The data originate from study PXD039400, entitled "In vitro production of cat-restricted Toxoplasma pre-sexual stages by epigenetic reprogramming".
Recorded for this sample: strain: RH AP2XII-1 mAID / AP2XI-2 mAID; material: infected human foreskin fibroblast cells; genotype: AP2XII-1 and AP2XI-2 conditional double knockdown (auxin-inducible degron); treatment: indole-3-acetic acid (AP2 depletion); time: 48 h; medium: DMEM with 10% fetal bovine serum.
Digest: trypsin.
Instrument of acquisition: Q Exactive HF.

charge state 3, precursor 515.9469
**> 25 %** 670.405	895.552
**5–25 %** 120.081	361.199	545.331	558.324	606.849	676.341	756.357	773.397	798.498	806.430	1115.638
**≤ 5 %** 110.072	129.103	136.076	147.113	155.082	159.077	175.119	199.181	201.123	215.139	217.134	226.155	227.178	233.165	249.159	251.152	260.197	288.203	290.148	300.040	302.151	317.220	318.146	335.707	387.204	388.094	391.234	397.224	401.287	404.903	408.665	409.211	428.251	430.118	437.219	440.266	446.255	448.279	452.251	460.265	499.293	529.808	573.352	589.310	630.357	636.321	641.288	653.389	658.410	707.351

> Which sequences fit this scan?
  DAFPGYPKPLWVR (prob. 98%)

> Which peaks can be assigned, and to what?
y1 = 175.119, y3 = 460.265, y4 = 573.352, y5 = 670.405, y5++ = 335.707, y6 = 798.498, y7 = 895.552, y7++ = 448.279, y8++ = 529.808, y9 = 1115.638, y9++ = 558.324, y10++ = 606.849, y10+++ = 404.903, a2 = 159.077, PG internal = 155.082, PK internal = 226.155, FPG internal = 302.151, PGY internal = 318.146, PLW internal = 397.224, imm F = 120.081, imm Y = 136.076